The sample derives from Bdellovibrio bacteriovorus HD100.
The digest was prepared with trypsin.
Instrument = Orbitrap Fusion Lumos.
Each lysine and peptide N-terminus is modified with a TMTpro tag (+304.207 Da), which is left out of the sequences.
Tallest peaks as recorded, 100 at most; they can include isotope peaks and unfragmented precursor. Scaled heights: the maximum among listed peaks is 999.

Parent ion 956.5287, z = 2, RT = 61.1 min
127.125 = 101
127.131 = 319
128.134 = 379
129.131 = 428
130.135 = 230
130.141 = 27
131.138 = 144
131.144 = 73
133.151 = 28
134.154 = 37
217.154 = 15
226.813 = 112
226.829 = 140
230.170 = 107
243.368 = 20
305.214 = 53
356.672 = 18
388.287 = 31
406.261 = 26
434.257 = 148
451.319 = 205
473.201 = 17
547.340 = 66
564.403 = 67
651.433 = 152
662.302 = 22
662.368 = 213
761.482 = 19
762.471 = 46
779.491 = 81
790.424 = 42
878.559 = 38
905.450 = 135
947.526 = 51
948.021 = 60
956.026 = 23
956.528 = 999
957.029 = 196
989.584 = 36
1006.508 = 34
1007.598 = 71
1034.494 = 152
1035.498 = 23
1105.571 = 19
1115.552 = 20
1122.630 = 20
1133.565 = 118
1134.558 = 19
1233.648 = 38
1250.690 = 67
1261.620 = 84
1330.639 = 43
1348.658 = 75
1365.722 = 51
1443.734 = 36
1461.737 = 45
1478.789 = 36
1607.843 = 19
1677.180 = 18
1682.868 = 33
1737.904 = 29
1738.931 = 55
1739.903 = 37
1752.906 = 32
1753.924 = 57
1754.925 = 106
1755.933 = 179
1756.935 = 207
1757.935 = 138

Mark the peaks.
451.319 y1; 564.403 y2; 651.433 y3; 779.491 y4; 878.559 y5; 1007.598 y6; 1122.630 y7; 1250.690 y8; 1365.722 y9; 1478.789 y10; 434.257 b1; 547.340 b2; 662.368 b3; 790.424 b4; 905.450 b5; 1034.494 b6; 1133.565 b7; 1261.620 b8; 1348.658 b9; 1461.737 b10; 761.482 y4-H2O; 762.471 y4-NH3; 989.584 y6-H2O; 1115.552 b7-H2O; 1330.639 b9-H2O; 1443.734 b10-H2O; 406.261 a1; 1105.571 a7; 947.526 precursor-H2O²⁺; 956.528 precursor²⁺; 305.214 intact tag; 127.125 tag reporter; 127.131 tag reporter; 128.134 tag reporter; 129.131 tag reporter; 130.135 tag reporter; 130.141 tag reporter; 131.138 tag reporter; 131.144 tag reporter; 133.151 tag reporter; 134.154 tag reporter; 948.021 precursor-H2O²⁺+i; 957.029 precursor²⁺+i; 1035.498 b6+i

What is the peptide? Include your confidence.
ELDQDEVQSLK
Confidence: 99%

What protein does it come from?
Bdellovibrio beta-sandwich domain-containing protein (Bd1859, Q6MLZ4), residues 415 to 425.

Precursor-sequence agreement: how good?
Expected m/z 956.5296; deviation -0.9 ppm.

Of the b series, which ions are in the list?
b1, b2, b3, b4, b5, b6, b7, b8, b9 and b10.

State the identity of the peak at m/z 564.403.
m/z 564.403 is assigned as y2, that is, the last 2 residues (LK), charge 1+.